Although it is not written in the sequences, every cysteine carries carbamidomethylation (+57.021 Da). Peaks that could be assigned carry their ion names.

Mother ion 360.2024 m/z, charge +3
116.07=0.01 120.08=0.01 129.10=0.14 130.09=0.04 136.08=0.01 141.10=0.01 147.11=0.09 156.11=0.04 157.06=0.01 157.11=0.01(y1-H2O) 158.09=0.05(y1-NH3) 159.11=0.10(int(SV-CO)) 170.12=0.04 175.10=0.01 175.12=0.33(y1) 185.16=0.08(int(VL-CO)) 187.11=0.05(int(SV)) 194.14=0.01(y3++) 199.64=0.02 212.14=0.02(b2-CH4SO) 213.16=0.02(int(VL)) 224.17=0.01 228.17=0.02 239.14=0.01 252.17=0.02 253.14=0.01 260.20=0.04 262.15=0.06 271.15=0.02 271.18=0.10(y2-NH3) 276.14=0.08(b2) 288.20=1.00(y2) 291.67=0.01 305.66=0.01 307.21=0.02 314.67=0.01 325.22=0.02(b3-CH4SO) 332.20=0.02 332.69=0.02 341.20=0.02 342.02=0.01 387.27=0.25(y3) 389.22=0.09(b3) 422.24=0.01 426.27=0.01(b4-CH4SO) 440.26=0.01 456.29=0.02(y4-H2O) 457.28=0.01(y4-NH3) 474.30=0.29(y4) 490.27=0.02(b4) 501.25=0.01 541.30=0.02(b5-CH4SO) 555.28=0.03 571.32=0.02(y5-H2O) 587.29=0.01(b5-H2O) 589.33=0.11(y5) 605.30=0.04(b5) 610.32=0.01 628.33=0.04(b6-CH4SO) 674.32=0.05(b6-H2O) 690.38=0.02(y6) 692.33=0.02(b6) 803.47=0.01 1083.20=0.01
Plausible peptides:
- M[+15.9949]KLTDSVLR [0.98]
Modifications: oxidation on M1
Calculated mass: 1077.5852 Da
Bonds covered: 7 of 8
Taxon: Homo sapiens

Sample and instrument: Sample origin: Homo sapiens. Proteolysis was carried out with trypsin. Ions fragmented via HCD.